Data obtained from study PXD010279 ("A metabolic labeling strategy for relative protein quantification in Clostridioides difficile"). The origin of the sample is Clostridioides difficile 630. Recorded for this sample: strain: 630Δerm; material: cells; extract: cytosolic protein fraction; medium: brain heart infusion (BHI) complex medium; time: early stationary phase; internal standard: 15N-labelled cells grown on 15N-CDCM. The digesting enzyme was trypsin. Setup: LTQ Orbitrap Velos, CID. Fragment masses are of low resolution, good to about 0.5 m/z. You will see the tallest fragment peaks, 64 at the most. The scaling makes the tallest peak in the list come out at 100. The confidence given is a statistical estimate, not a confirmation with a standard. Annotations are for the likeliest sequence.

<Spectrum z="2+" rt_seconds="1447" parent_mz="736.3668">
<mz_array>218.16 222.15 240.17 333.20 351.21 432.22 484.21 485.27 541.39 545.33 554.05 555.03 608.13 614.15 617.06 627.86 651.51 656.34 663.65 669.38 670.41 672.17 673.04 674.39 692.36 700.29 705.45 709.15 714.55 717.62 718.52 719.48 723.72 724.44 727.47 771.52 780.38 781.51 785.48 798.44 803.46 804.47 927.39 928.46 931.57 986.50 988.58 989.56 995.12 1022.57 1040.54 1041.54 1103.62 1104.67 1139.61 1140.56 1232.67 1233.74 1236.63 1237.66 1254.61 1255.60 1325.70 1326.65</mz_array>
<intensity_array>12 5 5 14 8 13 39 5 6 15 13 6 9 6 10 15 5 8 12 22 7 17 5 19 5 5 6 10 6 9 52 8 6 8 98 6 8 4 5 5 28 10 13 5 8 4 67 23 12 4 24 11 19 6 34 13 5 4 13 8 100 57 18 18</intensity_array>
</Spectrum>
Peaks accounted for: 218.16 [y2] | 333.20 [y3] | 432.22 [y4] | 545.33 [y5] | 674.39 [y6] | 803.46 [y7] | 931.57 [y8] | 988.58 [y9] | 1103.62 [y10] | 1232.67 [y11] | 617.06 [y11++] | 240.17 [b2] | 484.21 [b4] | 541.39 [b5] | 669.38 [b6] | 798.44 [b7] | 927.39 [b8] | 1040.54 [b9] | 1139.61 [b10] | 1254.61 [b11] | 627.86 [b11++] | 1325.70 [b12] | 656.34 [y6-H2O] | 785.48 [y7-H2O] | 222.15 [b2-H2O] | 351.21 [b3-H2O] | 780.38 [b7-H2O] | 1022.57 [b9-H2O] | 1236.63 [b11-H2O] | 727.47 [prec-H2O++] | 485.27 [b4 M+1] | 670.41 [b6 M+1] | 804.47 [y7 M+1] | 928.46 [b8 M+1] | 989.56 [y9 M+1] | 1041.54 [b9 M+1] | 1104.67 [y10 M+1] | 1140.56 [b10 M+1] | 1233.74 [y11 M+1] | 1237.66 [b11-H2O M+1] | 1255.60 [b11 M+1] | 1326.65 [b12 M+1]
Suggested sequence: (-17.03)-QKEDGKEEIVDAK
Match confidence: very high, 99%
Modifications: cyclisation to pyroglutamate on the N-terminus
Calculated mass: 1470.7202 Da
Matched intensity: 79%
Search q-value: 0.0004
Taxon: Clostridioides difficile
Precursor neutral mass: 1470.719 Da